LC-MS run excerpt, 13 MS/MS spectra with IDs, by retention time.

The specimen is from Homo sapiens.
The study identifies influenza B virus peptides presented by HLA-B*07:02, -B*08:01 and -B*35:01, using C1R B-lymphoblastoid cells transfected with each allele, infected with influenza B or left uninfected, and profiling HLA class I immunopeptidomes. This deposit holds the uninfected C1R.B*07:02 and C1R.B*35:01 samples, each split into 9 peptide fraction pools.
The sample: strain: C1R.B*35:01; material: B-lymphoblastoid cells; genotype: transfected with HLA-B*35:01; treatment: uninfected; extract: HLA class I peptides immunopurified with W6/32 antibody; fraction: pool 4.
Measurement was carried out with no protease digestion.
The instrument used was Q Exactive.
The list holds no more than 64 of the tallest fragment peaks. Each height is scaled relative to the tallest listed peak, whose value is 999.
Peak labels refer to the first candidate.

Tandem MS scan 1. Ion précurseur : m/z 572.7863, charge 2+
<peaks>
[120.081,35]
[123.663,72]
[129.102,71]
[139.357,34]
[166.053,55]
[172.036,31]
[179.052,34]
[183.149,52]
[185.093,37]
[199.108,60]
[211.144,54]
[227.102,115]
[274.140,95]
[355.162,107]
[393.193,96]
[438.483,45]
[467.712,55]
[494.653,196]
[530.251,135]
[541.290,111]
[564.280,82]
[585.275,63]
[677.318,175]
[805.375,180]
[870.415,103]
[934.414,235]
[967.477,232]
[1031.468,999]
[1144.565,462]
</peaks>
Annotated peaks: 166.053 y(1) +M[Oxidation], 393.193 y(3) +RA, 530.251 y(4) +H, 677.318 y(5) +F, 805.375 y(6) +Q, 934.414 y(7) +E, 467.712 y(7)^2, 1031.468 y(8) +P, 211.144 b(2) +LP, 870.415 y(7)-CH4SO, 967.477 y(8)-CH4SO, 183.149 a(2), 199.108 internal PE-CO, 227.102 internal PE, 355.162 internal PEQ, 120.081 imm(F)
Likeliest peptide: LPEQFHRAM[Oxidation] (prob. 99%)

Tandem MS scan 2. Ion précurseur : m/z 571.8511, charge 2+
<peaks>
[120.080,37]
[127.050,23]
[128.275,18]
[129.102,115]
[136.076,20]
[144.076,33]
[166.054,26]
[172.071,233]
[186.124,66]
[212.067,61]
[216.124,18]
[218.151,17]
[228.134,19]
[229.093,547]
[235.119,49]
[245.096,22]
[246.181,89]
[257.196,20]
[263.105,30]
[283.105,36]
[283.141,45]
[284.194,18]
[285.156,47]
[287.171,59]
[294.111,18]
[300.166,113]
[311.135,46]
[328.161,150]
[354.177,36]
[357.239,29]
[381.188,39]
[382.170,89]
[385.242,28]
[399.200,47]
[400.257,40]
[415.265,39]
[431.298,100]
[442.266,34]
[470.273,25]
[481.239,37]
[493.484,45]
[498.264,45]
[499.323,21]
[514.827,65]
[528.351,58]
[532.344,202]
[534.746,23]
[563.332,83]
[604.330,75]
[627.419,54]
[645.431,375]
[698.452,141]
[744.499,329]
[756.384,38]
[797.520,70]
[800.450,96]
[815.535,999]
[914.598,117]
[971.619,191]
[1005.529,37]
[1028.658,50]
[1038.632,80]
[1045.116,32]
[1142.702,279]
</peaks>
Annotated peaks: 246.181 y(2) +KV, 431.298 y(4) +GK, 532.344 y(5) +T, 645.431 y(6) +L, 744.499 y(7) +V, 815.535 y(8) +A, 914.598 y(9) +V, 971.619 y(10) +G, 1028.658 y(11) +G, 514.827 y(11)^2, 172.071 b(2) +NG, 229.093 b(3) +G, 328.161 b(4) +V, 399.200 b(5) +A, 498.264 b(6) +V, 627.419 y(6)-H2O, 797.520 y(8)-H2O, 212.067 b(3)-NH3, 311.135 b(4)-NH3, 381.188 b(5)-H2O, 382.170 b(5)-NH3, 481.239 b(6)-NH3, 144.076 a(2), 300.166 a(4), 470.273 a(6), 563.332 precursor-NH3^2, 186.124 internal GK, 228.134 internal GVA, 257.196 internal KK, 284.194 internal AVL, 285.156 internal GGVA, 287.171 internal TGK, 385.242 internal AVLT, 400.257 internal LTGK, 415.265 internal TGKK
Likeliest peptide: NGGVAVLTGKKV (prob. 99%)

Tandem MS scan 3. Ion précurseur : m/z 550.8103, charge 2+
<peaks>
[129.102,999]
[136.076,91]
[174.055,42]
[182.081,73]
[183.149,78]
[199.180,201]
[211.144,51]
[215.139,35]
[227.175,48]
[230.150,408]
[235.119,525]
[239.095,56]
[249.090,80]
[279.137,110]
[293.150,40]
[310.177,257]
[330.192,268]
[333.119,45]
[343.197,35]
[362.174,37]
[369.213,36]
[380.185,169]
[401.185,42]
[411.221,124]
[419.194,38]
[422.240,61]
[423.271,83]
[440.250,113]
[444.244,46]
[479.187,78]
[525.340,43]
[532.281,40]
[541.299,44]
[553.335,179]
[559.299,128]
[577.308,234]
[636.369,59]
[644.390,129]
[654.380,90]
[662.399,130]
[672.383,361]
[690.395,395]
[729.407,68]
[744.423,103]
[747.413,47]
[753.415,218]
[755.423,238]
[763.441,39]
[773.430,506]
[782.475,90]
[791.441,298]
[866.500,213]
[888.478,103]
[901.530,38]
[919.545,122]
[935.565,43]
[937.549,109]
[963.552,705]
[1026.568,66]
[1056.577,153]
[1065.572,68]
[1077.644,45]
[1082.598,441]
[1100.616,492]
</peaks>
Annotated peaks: 182.081 y(1) +Y, 310.177 y(2) +K, 411.221 y(3) +T, 753.415 y(7), 866.500 y(8) +L, 963.552 y(9) +P, 235.119 b(2) +HP, 577.308 b(6), 690.395 b(7) +I, 791.441 b(8) +T, 919.545 b(9) +K, 293.150 y(2)-NH3, 330.192 b(3)-H2O, 559.299 b(6)-H2O, 672.383 b(7)-H2O, 773.430 b(8)-H2O, 901.530 b(9)-H2O, 662.399 a(7), 763.441 a(8), 1100.616 precursor, 183.149 internal PL-CO, 211.144 internal PL, 215.139 internal IT, 230.150 internal TK, 343.197 internal LGTA, 369.213 internal PLGT, 440.250 internal PLGTA, 553.335 internal PLGTAI, 136.076 imm(Y)
Likeliest peptide: HPLGTAITKY (prob. 99%)

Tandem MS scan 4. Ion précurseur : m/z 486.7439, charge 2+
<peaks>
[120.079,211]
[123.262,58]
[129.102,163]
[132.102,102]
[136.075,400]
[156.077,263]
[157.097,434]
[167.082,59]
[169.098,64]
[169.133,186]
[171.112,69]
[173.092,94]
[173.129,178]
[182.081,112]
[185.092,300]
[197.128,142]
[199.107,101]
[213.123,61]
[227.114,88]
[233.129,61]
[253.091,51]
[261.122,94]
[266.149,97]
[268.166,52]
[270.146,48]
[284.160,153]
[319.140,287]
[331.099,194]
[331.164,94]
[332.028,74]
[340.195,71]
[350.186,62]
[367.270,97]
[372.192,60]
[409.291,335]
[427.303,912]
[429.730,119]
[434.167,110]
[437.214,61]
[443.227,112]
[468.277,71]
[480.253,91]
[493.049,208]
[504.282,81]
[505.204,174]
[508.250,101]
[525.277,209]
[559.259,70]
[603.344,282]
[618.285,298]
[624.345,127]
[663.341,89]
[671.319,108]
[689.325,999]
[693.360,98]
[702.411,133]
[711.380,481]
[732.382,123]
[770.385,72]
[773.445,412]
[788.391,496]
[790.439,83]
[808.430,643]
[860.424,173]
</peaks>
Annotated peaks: 182.081 y(1) +Y, 319.140 y(2) +H, 434.167 y(3) +D, 505.204 y(4) +A, 618.285 y(5) +L, 689.325 y(6) +A, 788.391 y(7) +V, 443.227 y(8)^2 +P, 185.092 b(2) +SP, 284.160 b(3) +V, 468.277 b(5) +AL, 671.319 y(6)-H2O, 770.385 y(7)-H2O, 167.082 b(2)-H2O, 266.149 b(3)-H2O, 157.097 a(2), 268.166 internal PVA, 437.214 internal LADH, 136.075 imm(Y)
Likeliest peptide: SPVALADHY (prob. 99%)

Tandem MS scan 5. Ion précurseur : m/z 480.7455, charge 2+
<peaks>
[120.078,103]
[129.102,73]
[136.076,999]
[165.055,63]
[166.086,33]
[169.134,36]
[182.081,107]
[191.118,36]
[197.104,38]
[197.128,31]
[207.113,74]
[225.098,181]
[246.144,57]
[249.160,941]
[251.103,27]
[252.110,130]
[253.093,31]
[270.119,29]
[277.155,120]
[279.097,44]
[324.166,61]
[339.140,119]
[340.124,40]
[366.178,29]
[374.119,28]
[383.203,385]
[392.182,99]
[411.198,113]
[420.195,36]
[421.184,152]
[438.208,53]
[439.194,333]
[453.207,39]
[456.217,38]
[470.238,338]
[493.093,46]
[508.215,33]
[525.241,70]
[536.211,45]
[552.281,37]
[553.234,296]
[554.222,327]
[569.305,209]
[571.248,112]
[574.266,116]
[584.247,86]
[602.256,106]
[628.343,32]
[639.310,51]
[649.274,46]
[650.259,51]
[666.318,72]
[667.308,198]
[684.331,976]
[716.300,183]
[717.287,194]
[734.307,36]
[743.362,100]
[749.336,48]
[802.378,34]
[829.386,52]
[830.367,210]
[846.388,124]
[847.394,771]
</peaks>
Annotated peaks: 246.144 y(2) +NI, 383.203 y(3) +H, 470.238 y(4) +S, 569.305 y(5) +V, 684.331 y(6) +D, 847.394 y(7) +Y, 277.155 b(2) +IY, 392.182 b(3) +D, 829.386 b(7), 366.178 y(3)-NH3, 453.207 y(4)-NH3, 552.281 y(5)-NH3, 666.318 y(6)-H2O, 667.308 y(6)-NH3, 830.367 y(7)-NH3, 249.160 a(2), 197.104 internal SH-CO, 225.098 internal SH, 251.103 internal YD-CO, 252.110 internal HN, 279.097 internal YD, 324.166 internal VSH, 339.140 internal SHN, 438.208 internal VSHN, 439.194 internal DVSH, 136.076 imm(Y)
Likeliest peptide: IYDVSHNI (prob. 99%)

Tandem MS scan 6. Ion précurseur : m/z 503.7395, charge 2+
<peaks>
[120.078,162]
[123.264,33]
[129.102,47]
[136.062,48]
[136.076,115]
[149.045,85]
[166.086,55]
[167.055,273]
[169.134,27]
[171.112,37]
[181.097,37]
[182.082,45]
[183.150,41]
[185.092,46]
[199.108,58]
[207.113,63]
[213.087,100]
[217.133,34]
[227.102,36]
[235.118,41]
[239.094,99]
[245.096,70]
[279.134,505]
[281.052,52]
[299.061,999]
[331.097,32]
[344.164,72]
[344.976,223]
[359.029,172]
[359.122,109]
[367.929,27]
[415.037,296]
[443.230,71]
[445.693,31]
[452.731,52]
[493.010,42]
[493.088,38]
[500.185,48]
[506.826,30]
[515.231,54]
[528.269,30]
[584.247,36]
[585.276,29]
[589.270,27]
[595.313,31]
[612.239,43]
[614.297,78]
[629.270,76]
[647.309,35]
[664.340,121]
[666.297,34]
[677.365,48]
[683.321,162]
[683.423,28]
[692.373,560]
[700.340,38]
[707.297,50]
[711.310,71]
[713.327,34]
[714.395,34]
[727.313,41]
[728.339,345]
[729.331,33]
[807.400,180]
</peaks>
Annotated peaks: 182.082 y(1) +Y, 279.134 y(2) +P, 344.164 b(3) +VPM[Oxidation], 443.230 b(4) +V, 614.297 b(6) +GN, 728.339 b(7) +N, 664.340 b(7)-CH4SO, 711.310 b(7)-NH3, 169.134 a(2), 515.231 internal PM[Oxidation]VGN, 629.270 internal PM[Oxidation]VGNN, 136.076 imm(Y)
Likeliest peptide: VPM[Oxidation]VGNNPY (prob. 99%)

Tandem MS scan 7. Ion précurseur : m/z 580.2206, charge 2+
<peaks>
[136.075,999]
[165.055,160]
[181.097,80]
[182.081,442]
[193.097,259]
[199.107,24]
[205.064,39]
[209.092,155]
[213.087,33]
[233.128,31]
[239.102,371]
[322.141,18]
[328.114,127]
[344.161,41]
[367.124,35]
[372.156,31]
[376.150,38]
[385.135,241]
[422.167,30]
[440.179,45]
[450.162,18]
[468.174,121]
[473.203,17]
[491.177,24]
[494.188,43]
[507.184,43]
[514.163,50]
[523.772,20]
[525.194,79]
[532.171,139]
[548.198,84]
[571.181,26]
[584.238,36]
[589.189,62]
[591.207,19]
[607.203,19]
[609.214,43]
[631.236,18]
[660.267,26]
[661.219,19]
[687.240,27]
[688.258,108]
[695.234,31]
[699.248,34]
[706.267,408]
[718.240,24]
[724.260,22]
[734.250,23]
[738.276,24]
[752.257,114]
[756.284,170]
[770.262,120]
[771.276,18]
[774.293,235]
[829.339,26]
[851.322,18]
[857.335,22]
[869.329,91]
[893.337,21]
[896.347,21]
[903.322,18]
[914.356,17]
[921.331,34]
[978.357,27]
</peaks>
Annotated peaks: 182.081 y(1) +Y, 239.102 y(2) +G, 770.262 y(7), 774.293 b(7), 921.331 b(8) +M[Oxidation], 978.357 b(9) +G, 322.141 y(3)-CH4SO, 494.188 y(5)-CH4SO, 609.214 y(6)-CH4SO, 706.267 y(7)-CH4SO, 752.257 y(7)-H2O, 869.329 y(8)-CH4SO, 209.092 b(2)-H2O, 372.156 b(3)-H2O, 584.238 b(5)-H2O, 756.284 b(7)-H2O, 857.335 b(8)-CH4SO, 903.322 b(8)-H2O, 914.356 b(9)-CH4SO, 199.107 a(2), 893.337 a(8), 205.064 internal GM[Oxidation], 213.087 internal PD, 328.114 internal PDD, 376.150 internal YPD, 385.135 internal PDDG, 473.203 internal PYPD, 491.177 internal YPDD, 532.171 internal PDDGM[Oxidation], 589.189 internal PDDGM[Oxidation]G, 136.075 imm(Y)
Likeliest peptide: EPYPDDGM[Oxidation]GY (prob. 90%)

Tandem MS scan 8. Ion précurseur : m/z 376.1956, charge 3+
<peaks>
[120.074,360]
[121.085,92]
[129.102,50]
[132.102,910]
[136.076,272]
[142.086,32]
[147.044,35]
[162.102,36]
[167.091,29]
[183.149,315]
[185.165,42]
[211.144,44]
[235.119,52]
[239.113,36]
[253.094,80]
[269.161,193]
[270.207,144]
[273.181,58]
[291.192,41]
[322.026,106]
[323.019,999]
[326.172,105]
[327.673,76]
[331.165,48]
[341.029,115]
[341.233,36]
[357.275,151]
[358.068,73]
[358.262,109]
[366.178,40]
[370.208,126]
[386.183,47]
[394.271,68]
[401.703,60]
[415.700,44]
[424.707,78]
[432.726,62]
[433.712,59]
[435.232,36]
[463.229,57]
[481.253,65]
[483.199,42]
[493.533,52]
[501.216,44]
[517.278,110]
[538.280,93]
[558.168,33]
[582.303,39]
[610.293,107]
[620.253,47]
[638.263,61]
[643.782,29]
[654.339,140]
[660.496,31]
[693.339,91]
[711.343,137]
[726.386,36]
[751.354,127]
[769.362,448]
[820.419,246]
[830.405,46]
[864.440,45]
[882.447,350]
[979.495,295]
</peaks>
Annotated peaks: 132.102 y(1) +I, 269.161 y(2) +H, 370.208 y(3) +T, 517.278 y(4) +F, 654.339 y(5) +H, 327.673 y(5)^2, 769.362 y(6) +D, 882.447 y(7) +I, 979.495 y(8) +P, 610.293 b(5), 751.354 y(6)-H2O, 864.440 y(7)-H2O, 432.726 y(7)-H2O^2, 481.253 y(8)-H2O^2, 582.303 a(5), 326.172 internal PID, 366.178 internal IDH, 386.183 internal HFT, 463.229 internal PIDH, 711.343 internal PIDHFT
Likeliest peptide: FPIDHFTHI (prob. 99%)

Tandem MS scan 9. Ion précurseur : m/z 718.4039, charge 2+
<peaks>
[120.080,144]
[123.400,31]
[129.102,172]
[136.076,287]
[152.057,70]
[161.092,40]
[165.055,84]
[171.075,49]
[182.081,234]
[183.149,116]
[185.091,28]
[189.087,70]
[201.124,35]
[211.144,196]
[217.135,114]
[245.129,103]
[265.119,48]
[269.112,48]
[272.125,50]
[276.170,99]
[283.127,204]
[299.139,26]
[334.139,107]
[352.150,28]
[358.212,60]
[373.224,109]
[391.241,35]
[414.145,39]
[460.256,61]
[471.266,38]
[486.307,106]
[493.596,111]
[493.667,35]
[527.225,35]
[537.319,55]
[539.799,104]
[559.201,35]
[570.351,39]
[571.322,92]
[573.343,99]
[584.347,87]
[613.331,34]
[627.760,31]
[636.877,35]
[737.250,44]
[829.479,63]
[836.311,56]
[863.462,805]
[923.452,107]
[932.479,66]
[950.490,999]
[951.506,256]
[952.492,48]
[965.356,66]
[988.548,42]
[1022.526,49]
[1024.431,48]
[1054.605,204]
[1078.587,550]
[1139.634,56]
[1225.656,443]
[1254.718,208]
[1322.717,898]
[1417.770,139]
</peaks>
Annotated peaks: 182.081 y(1) +Y, 269.112 y(2) +S, 863.462 y(7), 950.490 y(8) +S, 1078.587 y(9) +K, 539.799 y(9)^2, 1225.656 y(10) +F, 613.331 y(10)^2, 1322.717 y(11) +P, 211.144 b(2) +LP, 358.212 b(3) +F, 486.307 b(4) +K, 573.343 b(5) +S, 1054.605 b(9), 584.347 b(10)^2 +I, 1254.718 b(11) +S, 932.479 y(8)-H2O, 183.149 a(2), 185.091 internal SP, 201.124 internal IS, 217.135 internal PF-CO, 245.129 internal PF, 276.170 internal FK, 373.224 internal PFK, 460.256 internal PFKS, 120.080 imm(F), 136.076 imm(Y)
Likeliest peptide: LPFKSPIRDISY (prob. 99%)

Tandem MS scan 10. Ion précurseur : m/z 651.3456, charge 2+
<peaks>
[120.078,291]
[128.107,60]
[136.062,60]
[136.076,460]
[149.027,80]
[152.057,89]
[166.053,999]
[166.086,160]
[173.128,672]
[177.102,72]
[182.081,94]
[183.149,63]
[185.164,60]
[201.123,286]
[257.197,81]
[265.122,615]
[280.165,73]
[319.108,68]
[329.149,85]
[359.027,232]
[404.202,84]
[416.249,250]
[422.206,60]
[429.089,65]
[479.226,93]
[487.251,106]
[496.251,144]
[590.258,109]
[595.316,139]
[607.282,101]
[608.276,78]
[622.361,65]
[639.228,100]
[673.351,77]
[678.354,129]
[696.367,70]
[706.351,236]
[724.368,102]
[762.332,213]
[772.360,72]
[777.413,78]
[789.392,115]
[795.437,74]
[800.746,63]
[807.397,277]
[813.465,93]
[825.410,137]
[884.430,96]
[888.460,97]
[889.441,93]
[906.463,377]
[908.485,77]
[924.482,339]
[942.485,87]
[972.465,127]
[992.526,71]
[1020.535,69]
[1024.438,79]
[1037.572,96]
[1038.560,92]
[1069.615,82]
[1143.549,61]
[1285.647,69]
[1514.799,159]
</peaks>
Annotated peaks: 166.053 y(1) +M[Oxidation], 265.122 y(2) +V, 724.368 b(7), 825.410 b(8) +T, 924.482 b(9) +V, 1037.572 b(10) +L, 201.123 y(2)-CH4SO, 422.206 b(4)-H2O, 479.226 b(5)-H2O, 607.282 b(6)-H2O, 608.276 b(6)-NH3, 706.351 b(7)-H2O, 807.397 b(8)-H2O, 906.463 b(9)-H2O, 1020.535 b(10)-NH3, 696.367 a(7), 496.251 internal PVNGQ
Likeliest peptide: EPVNGQVTVLVM[Oxidation] (prob. 90%)

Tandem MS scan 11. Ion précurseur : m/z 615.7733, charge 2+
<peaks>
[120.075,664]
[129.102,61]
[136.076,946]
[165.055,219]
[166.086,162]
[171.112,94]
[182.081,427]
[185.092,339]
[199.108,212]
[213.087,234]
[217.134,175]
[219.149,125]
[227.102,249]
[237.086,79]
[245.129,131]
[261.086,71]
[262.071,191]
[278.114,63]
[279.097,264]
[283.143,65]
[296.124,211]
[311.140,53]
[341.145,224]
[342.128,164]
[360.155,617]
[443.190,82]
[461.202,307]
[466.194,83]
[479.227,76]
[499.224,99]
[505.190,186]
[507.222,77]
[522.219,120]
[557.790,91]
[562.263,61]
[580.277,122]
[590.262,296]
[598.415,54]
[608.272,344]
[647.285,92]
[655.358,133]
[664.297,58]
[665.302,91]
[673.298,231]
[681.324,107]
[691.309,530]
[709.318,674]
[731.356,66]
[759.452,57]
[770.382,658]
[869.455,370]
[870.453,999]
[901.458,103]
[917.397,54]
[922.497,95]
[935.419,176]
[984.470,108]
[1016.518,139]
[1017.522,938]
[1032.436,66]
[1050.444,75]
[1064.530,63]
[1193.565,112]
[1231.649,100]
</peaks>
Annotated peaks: 182.081 y(1) +Y, 296.124 y(2) +N, 522.219 y(4) +PE, 1032.436 y(8), 199.108 b(2) +TP, 461.202 b(4) +FD, 608.272 b(5) +F, 709.318 b(6) +T, 935.419 b(8) +PE, 278.114 y(2)-H2O, 279.097 y(2)-NH3, 505.190 y(4)-NH3, 443.190 b(4)-H2O, 590.262 b(5)-H2O, 691.309 b(6)-H2O, 917.397 b(8)-H2O, 171.112 a(2), 580.277 a(5), 681.324 a(6), 341.145 internal PEN, 360.155 internal PFD, 507.222 internal PFDF, 136.076 imm(Y)
Likeliest peptide: TPFDFTPENY (prob. 99%)

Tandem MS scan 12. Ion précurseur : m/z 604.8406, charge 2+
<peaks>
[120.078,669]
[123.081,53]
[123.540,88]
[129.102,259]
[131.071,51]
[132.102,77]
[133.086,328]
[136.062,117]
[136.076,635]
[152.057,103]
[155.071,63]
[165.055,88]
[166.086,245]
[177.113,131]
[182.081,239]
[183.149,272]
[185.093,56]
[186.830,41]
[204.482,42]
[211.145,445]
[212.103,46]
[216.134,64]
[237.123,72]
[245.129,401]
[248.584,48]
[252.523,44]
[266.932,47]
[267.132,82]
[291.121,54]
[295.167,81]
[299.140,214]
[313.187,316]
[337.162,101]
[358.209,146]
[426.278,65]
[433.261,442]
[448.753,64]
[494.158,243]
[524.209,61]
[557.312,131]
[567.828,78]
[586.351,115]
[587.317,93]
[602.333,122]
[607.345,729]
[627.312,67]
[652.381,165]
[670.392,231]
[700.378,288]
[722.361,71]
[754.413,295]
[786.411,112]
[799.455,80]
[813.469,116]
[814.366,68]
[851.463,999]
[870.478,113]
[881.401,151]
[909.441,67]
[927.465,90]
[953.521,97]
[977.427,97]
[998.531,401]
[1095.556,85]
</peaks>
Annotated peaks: 182.081 y(1) +Y, 295.167 y(2) +L, 607.345 y(5) +PSK, 754.413 y(6) +F, 851.463 y(7) +P, 998.531 y(8) +F, 211.145 b(2) +LP, 358.209 b(3) +F, 602.333 b(5) +PF, 786.411 b(7) +PS, 448.753 b(8)-H2O^2, 183.149 a(2), 185.093 internal PS, 216.134 internal SK, 245.129 internal PF, 313.187 internal PSK, 557.312 internal PFPSK, 670.392 internal PFPSKL, 120.078 imm(F), 136.076 imm(Y)
Likeliest peptide: LPFPFPSKLY (prob. 99%)

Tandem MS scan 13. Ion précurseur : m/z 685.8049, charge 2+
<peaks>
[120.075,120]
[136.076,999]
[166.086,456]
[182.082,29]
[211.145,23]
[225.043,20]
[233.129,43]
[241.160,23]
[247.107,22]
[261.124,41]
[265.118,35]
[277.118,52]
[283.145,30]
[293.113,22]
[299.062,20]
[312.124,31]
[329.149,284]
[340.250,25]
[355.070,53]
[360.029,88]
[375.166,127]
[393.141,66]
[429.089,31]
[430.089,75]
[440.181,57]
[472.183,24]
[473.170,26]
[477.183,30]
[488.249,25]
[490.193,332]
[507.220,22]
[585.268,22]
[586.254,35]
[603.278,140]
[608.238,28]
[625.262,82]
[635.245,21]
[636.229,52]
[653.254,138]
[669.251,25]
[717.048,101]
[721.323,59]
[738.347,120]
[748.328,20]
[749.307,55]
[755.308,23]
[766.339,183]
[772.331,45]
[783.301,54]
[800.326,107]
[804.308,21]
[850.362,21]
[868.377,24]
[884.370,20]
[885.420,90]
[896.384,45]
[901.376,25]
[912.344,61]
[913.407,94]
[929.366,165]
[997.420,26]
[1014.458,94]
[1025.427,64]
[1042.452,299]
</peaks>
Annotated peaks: 166.086 y(1) +F, 329.149 y(2) +Y, 211.145 b(2) +LP, 488.249 b(4) +YN, 603.278 b(5) +D, 766.339 b(6) +Y, 913.407 b(7) +F, 1042.452 b(8) +E, 440.181 y(3)-H2O, 585.268 b(5)-H2O, 586.254 b(5)-NH3, 748.328 b(6)-H2O, 749.307 b(6)-NH3, 896.384 b(7)-NH3, 1025.427 b(8)-NH3, 738.347 a(6), 1014.458 a(8), 233.129 internal PY-CO, 261.124 internal PY, 265.118 internal EY-CO, 277.118 internal FE, 293.113 internal EY, 375.166 internal PYN, 393.141 internal YND, 490.193 internal PYND, 653.254 internal PYNDY, 800.326 internal PYNDYF, 136.076 imm(Y)
Likeliest peptide: LPYNDYFEYF (prob. 99%)